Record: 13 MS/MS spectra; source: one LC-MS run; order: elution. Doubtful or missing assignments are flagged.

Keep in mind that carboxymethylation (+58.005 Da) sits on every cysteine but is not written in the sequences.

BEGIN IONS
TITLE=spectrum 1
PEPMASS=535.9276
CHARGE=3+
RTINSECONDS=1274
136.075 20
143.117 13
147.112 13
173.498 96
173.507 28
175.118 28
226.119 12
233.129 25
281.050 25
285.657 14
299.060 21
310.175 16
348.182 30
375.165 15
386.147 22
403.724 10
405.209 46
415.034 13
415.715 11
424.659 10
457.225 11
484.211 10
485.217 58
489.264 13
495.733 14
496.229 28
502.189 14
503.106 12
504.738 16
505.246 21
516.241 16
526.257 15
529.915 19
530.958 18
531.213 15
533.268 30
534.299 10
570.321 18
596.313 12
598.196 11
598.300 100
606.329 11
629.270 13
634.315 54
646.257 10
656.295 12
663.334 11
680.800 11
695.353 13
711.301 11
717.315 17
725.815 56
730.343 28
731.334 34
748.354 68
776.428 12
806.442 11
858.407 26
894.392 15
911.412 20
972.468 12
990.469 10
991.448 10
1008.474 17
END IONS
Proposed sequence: TM(+15.99)HVLPYNTQGNSK (99%)
PTMs: oxidation on M2; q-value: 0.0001; Residues whose order the peaks leave open: T1-H3, N12-S13
Interpreted peaks:
m/z 147.112: y1 +K
m/z 348.182: y3 +NS
m/z 405.209: y4 +G
m/z 533.268: y5 +Q
m/z 634.315: y6 +T
m/z 748.354: y7 +N
m/z 911.412: y8 +Y
m/z 1008.474: y9 +P
m/z 504.738: y9 2+
m/z 386.147: b3 +TM(+15.99)H
m/z 485.217: b4 +V
m/z 598.300: b5 +L
m/z 695.353: b6 +P
m/z 858.407: b7 +Y
m/z 972.468: b8 +N
m/z 730.343: b13 2+
m/z 516.241: y5-NH3
m/z 731.334: y7-NH3
m/z 894.392: y8-NH3
m/z 990.469: y9-H2O
m/z 991.448: y9-NH3
m/z 495.733: y9-H2O 2+
m/z 496.229: y9-NH3 2+
m/z 534.299: b5-CH4SO
m/z 457.225: a4
m/z 529.915: parent-H2O 3+
m/z 375.165: internal-PYN
m/z 136.075: Y immonium

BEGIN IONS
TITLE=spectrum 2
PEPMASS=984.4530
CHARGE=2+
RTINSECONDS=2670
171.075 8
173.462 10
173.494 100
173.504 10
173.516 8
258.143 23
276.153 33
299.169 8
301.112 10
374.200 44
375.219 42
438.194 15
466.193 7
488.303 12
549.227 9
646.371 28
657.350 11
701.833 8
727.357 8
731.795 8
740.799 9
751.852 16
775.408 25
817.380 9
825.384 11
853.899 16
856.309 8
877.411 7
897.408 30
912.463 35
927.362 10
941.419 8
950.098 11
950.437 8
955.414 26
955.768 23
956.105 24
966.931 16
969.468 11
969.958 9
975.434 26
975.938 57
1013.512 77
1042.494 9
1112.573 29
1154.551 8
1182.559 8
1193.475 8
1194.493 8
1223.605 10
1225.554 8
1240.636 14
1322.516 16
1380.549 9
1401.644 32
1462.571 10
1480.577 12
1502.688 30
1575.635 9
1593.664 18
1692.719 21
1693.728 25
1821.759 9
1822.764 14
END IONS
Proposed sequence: SSSGFTCQVTHEGTIVEK (99%)
PTMs: only the fixed ones; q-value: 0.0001; Residues whose order the peaks leave open: G13-T14
Interpreted peaks:
m/z 276.153: y2 +EK
m/z 375.219: y3 +V
m/z 488.303: y4 +I
m/z 646.371: y6 +GT
m/z 775.408: y7 +E
m/z 912.463: y8 +H
m/z 1013.512: y9 +T
m/z 1112.573: y10 +V
m/z 1240.636: y11 +Q
m/z 1401.644: y12 +C
m/z 1502.688: y13 +T
m/z 751.852: y13 2+
m/z 825.384: y14 2+ +F
m/z 853.899: y15 2+ +G
m/z 897.408: y16 2+ +S
m/z 466.193: b5
m/z 856.309: b8 +TCQ
m/z 1193.475: b11 +VTH
m/z 1322.516: b12 +E
m/z 1480.577: b14 +GT
m/z 740.799: b14 2+
m/z 1593.664: b15 +I
m/z 1692.719: b16 +V
m/z 1821.759: b17 +E
m/z 258.143: y2-H2O
m/z 1223.605: y11-NH3
m/z 301.112: b4-H2O
m/z 549.227: b6-H2O
m/z 1462.571: b14-H2O
m/z 731.795: b14-H2O 2+
m/z 1575.635: b15-H2O
m/z 438.194: a5
m/z 975.434: parent-H2O 2+
m/z 975.938: parent-NH3 2+
m/z 1693.728: b16 iso1
m/z 1822.764: b17 iso1

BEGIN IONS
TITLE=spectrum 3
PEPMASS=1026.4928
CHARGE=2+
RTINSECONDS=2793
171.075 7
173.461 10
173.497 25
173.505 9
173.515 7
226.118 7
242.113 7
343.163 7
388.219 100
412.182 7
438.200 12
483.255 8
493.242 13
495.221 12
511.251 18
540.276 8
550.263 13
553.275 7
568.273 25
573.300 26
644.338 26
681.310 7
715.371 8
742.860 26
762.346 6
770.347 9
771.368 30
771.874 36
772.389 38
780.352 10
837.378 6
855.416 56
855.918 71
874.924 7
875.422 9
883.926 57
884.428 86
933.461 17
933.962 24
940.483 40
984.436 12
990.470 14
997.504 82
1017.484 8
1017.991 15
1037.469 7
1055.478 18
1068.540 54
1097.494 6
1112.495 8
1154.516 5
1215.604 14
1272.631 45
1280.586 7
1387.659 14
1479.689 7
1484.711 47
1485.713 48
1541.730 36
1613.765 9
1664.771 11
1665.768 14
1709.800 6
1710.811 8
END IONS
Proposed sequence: AAEAPAGGQHIEIPSSCISR (60%)
Interpreted peaks:
m/z 1484.711: y13
m/z 742.860: y13 2+
m/z 1541.730: y14 +G
m/z 771.368: y14 2+
m/z 1709.800: y16 +PA
m/z 855.416: y16 2+
m/z 343.163: b4
m/z 511.251: b6 +PA
m/z 568.273: b7 +G
m/z 493.242: b6-H2O
m/z 550.263: b7-H2O
m/z 483.255: a6
m/z 540.276: a7
m/z 1017.484: parent-H2O 2+
m/z 1017.991: parent-NH3 2+
m/z 226.118: internal-PAG
m/z 771.874: y14 2+ iso1
m/z 855.918: y16 2+ iso1
m/z 1485.713: y13 iso1
m/z 1710.811: y16 iso1

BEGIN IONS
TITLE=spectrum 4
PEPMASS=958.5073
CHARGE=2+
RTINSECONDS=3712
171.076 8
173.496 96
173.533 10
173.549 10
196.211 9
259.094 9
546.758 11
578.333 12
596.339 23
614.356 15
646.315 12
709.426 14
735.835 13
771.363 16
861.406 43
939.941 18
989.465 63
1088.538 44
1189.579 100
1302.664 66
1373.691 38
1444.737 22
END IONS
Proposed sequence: VLTGTAALTVQSQEDNLR (90%)
PTMs: none; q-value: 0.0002; Residues whose order the peaks leave open: V1-T5, S12-Q13, E14-R18
Interpreted peaks:
m/z 646.315: y5
m/z 861.406: y7 +SQ
m/z 989.465: y8 +Q
m/z 1088.538: y9 +V
m/z 1189.579: y10 +T
m/z 1302.664: y11 +L
m/z 1373.691: y12 +A
m/z 1444.737: y13 +A
m/z 614.356: b7
m/z 596.339: b7-H2O
m/z 709.426: b8-H2O

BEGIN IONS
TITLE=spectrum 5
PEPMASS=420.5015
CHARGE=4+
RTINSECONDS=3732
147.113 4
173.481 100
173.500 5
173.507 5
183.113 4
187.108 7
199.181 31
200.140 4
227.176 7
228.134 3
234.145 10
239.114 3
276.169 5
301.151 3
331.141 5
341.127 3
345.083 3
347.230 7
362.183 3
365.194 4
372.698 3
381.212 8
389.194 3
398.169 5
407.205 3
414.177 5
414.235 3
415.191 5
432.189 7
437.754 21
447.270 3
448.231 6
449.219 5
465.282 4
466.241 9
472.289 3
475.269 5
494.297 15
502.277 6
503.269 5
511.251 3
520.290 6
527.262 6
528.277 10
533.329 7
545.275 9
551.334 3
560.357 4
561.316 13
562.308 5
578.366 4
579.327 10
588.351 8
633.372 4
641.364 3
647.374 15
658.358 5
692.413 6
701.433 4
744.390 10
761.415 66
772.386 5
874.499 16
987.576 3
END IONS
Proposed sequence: HLTLNLLSKEIELR (90%)
PTMs: none; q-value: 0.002; Residues whose order the peaks leave open: H1-L4, S8-R14
Interpreted peaks:
m/z 874.499: y7
m/z 437.754: y7 2+
m/z 987.576: y8 +L
m/z 494.297: y8 2+
m/z 465.282: b4
m/z 579.327: b5 +N
m/z 692.413: b6 +L
m/z 641.364: y5-H2O
m/z 447.270: b4-H2O
m/z 561.316: b5-H2O
m/z 551.334: a5

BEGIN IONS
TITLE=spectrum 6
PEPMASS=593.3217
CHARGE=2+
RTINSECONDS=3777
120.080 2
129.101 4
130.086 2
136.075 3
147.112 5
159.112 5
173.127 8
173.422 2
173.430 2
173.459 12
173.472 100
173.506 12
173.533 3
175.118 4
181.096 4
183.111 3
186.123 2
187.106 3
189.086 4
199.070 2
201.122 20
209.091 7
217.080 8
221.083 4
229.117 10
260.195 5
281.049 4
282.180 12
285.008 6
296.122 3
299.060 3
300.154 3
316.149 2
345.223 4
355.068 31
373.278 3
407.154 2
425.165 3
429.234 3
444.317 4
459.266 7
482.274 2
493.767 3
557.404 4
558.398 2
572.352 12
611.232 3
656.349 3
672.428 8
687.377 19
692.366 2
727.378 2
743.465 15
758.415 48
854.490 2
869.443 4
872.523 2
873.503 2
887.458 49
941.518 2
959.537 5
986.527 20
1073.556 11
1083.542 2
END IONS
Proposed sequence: EPSEADIALLK (90%)
PTMs: none; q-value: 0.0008; Residues whose order the peaks leave open: E1-P2
Interpreted peaks:
m/z 147.112: y1 +K
m/z 260.195: y2 +L
m/z 373.278: y3 +L
m/z 444.317: y4 +A
m/z 557.404: y5 +I
m/z 672.428: y6 +D
m/z 743.465: y7 +A
m/z 872.523: y8 +E
m/z 959.537: y9 +S
m/z 129.101: y1-H2O
m/z 130.086: y1-NH3
m/z 854.490: y8-H2O
m/z 941.518: y9-H2O
m/z 209.091: b2-H2O
m/z 296.122: b3-H2O
m/z 425.165: b4-H2O
m/z 611.232: b6-H2O

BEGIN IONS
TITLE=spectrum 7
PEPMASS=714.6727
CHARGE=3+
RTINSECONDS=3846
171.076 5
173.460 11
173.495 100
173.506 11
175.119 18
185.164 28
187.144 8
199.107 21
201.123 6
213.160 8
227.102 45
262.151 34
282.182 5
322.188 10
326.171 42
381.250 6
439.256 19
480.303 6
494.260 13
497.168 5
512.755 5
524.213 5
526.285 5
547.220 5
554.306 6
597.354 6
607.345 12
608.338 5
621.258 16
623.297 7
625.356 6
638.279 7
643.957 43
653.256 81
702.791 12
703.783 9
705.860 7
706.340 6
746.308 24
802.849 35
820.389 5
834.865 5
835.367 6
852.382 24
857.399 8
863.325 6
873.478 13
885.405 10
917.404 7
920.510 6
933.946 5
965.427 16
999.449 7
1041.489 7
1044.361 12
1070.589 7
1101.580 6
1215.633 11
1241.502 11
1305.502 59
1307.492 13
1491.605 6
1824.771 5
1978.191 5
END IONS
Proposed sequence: VLPEVLSVPDETSHDM(+15.99)DSR (99%)
PTMs: oxidation on M16; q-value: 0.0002; Residues whose order the peaks leave open: V1-L2, P3-E4, P9-D10, E11-T12, S13-D15, M16-D17
Interpreted peaks:
m/z 175.119: y1 +R
m/z 262.151: y2 +S
m/z 524.213: y4 +M(+15.99)D
m/z 863.325: y7 +SHD
m/z 547.220: y9 2+ +ET
m/z 1305.502: y11 +PD
m/z 653.256: y11 2+
m/z 702.791: y12 2+ +V
m/z 1491.605: y13 +S
m/z 746.308: y13 2+
m/z 802.849: y14 2+ +L
m/z 852.382: y15 2+ +V
m/z 965.427: y17 2+ +PE
m/z 643.957: y17 3+
m/z 213.160: b2 +VL
m/z 439.256: b4 +PE
m/z 1241.502: y11-CH4SO
m/z 621.258: y11-CH4SO 2+
m/z 185.164: a2
m/z 326.171: internal-PEV
m/z 526.285: internal-PEVLS
m/z 625.356: internal-PEVLSV

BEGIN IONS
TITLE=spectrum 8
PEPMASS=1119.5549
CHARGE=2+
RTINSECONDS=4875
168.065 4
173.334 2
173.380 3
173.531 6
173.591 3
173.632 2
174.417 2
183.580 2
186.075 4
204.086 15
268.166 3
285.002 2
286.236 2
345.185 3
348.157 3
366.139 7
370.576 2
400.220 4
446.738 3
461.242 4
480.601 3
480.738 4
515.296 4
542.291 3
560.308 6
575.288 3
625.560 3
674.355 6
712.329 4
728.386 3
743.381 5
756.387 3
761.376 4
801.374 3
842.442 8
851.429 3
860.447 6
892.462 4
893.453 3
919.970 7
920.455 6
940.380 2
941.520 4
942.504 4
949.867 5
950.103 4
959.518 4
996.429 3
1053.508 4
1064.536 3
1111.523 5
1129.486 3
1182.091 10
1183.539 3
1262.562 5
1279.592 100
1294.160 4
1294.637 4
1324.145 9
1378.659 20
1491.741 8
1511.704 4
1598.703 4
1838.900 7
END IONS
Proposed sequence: VSVNPSYLVPESDYSNNVVR (90%)
PTMs: none; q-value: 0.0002; From protein: Protein-lysine 6-oxidase (LOX, P45845); Protein positions: 210-229; Residues whose order the peaks leave open: V1-N4, P5-Y7, P10-E11, S12-D13, Y14-R20
Interpreted peaks:
m/z 851.429: y7
m/z 1053.508: y9 +SD
m/z 1279.592: y11 +PE
m/z 1378.659: y12 +V
m/z 1491.741: y13 +L
m/z 1838.900: y16 +PSY
m/z 400.220: b4
m/z 860.447: b8
m/z 959.518: b9 +V
m/z 1262.562: y11-NH3
m/z 268.166: b3-H2O
m/z 842.442: b8-H2O
m/z 941.520: b9-H2O
m/z 942.504: b9-NH3
m/z 348.157: internal-PSY
m/z 461.242: internal-PSYL
m/z 560.308: internal-PSYLV

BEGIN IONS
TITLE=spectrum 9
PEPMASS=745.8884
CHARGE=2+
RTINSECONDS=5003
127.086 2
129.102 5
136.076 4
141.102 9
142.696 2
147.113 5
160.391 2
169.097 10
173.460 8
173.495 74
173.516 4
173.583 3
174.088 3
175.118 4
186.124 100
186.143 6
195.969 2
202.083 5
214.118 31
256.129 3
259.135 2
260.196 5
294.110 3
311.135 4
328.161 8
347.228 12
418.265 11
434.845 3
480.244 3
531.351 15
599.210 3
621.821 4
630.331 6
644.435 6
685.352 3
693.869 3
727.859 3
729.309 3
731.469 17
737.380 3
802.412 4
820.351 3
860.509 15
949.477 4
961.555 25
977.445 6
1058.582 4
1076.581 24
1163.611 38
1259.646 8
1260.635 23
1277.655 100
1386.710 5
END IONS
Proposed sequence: NVNSDTESILASLK (99%)
PTMs: none; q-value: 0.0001; Residues whose order the peaks leave open: N1-V2
Interpreted peaks:
m/z 147.113: y1 +K
m/z 260.196: y2 +L
m/z 347.228: y3 +S
m/z 418.265: y4 +A
m/z 531.351: y5 +L
m/z 644.435: y6 +I
m/z 731.469: y7 +S
m/z 860.509: y8 +E
m/z 961.555: y9 +T
m/z 1076.581: y10 +D
m/z 1163.611: y11 +S
m/z 1277.655: y12 +N
m/z 214.118: b2 +NV
m/z 328.161: b3 +N
m/z 129.102: y1-H2O
m/z 1259.646: y12-H2O
m/z 1260.635: y12-NH3
m/z 630.331: y12-H2O 2+
m/z 311.135: b3-NH3
m/z 186.124: a2
m/z 737.380: parent-NH3 2+
m/z 174.088: internal-NS-CO
m/z 202.083: internal-NS

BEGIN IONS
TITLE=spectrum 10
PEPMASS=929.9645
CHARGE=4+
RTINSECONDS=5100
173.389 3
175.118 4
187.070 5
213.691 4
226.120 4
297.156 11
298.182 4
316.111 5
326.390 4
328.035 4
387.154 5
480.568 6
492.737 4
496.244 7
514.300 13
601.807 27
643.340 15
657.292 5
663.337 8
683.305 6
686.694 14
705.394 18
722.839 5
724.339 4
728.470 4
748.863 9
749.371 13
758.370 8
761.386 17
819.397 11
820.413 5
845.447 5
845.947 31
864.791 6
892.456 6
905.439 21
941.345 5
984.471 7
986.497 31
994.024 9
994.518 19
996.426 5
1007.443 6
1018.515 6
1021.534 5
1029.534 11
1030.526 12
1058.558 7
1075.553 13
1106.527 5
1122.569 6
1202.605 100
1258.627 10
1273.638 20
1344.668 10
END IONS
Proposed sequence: TPAPEPPAPGAPPKPADVPAQAGEEAAPSIFDEPLER (90%)
PTMs: none; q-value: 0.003; Residues whose order the peaks leave open: T1-E5, P6-A8, P9-A11, P12-V18, P19-Q21, G23-E24, P28-S29, P34-E36
Interpreted peaks:
m/z 175.118: y1 +R
m/z 514.300: y4 +PLE
m/z 643.340: y5 +E
m/z 758.370: y6 +D
m/z 905.439: y7 +F
m/z 1018.515: y8 +I
m/z 1202.605: y10 +PS
m/z 601.807: y10 2+
m/z 1273.638: y11 +A
m/z 1344.668: y12 +A
m/z 496.244: b5
m/z 761.386: b8 +PPA
m/z 986.497: b11 +PGA
m/z 845.947: b18 2+
m/z 994.024: b21 2+ +PAQ
m/z 1029.534: b22 2+ +A
m/z 1122.569: b24 2+ +GE
m/z 187.070: internal-AD
m/z 226.120: internal-APG
m/z 297.156: internal-PAQ
m/z 387.154: internal-AGEE
m/z 994.518: b21 2+ iso1

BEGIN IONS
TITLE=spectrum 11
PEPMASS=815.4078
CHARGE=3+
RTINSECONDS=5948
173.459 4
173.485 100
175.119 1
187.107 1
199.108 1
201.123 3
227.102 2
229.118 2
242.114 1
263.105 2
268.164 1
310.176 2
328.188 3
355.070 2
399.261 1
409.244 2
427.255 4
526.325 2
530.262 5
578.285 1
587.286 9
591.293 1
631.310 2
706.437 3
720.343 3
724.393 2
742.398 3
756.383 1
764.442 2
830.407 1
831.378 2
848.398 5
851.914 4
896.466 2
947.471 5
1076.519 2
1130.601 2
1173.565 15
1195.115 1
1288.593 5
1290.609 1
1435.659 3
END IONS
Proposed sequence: EVVVVDTPGIFDPEVQEEDTVK (99%)
PTMs: none; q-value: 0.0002; From protein: GTPase, IMAP family member 4 (GIMAP4, A0A8D0I2N2); Protein positions: 79-100; Residues whose order the peaks leave open: E1-V2, D6-T7, P8-G9, E18-K22
Interpreted peaks:
m/z 591.293: y5
m/z 720.343: y6 +E
m/z 848.398: y7 +Q
m/z 947.471: y8 +V
m/z 1076.519: y9 +E
m/z 1173.565: y10 +P
m/z 587.286: y10 2+
m/z 1288.593: y11 +D
m/z 1435.659: y12 +F
m/z 851.914: y15 2+ +PGI
m/z 229.118: b2 +EV
m/z 328.188: b3 +V
m/z 427.255: b4 +V
m/z 526.325: b5 +V
m/z 742.398: b7 +DT
m/z 896.466: b9 +PG
m/z 831.378: y7-NH3
m/z 578.285: y10-H2O 2+
m/z 310.176: b3-H2O
m/z 409.244: b4-H2O
m/z 724.393: b7-H2O
m/z 201.123: a2
m/z 399.261: a4
m/z 268.164: internal-PGI
m/z 530.262: internal-PGIFD

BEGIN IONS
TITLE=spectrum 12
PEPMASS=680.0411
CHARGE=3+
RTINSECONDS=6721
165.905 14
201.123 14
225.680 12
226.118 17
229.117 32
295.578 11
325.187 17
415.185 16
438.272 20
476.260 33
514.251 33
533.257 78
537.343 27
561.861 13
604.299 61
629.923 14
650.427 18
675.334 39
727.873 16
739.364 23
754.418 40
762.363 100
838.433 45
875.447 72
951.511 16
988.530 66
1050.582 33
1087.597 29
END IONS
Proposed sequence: VEEGVPQVLVLISAAPSSDK (99%)
PTMs: none; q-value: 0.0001; Residues whose order the peaks leave open: V1-E2, E3-G4, P6-Q7, P16-K20
Interpreted peaks:
m/z 533.257: y5
m/z 604.299: y6 +A
m/z 675.334: y7 +A
m/z 762.363: y8 +S
m/z 875.447: y9 +I
m/z 988.530: y10 +L
m/z 1087.597: y11 +V
m/z 229.117: b2 +VE
m/z 415.185: b4 +EG
m/z 514.251: b5 +V
m/z 739.364: b7 +PQ
m/z 838.433: b8 +V
m/z 951.511: b9 +L
m/z 1050.582: b10 +V
m/z 754.418: y15-NH3 2+
m/z 201.123: a2
m/z 226.118: internal-PQ
m/z 325.187: internal-VPQ
m/z 438.272: internal-PQVL
m/z 537.343: internal-PQVLV
m/z 650.427: internal-PQVLVL

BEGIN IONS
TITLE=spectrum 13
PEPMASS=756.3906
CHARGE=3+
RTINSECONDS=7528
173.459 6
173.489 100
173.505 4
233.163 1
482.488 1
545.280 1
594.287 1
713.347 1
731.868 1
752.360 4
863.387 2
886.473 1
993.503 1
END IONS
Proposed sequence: FLTSLPFPELEIQGTGDFQK (60%)
Interpreted peaks:
m/z 594.287: y5
m/z 752.360: y7 +GT
m/z 993.503: y9 +IQ
m/z 863.387: y8-NH3
m/z 233.163: a2

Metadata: organism=Sus scrofa. The sample: material: small intestinal submucosa; treatment: decellularized (commercial). Enzyme: trypsin. The spectra were recorded on Orbitrap Fusion.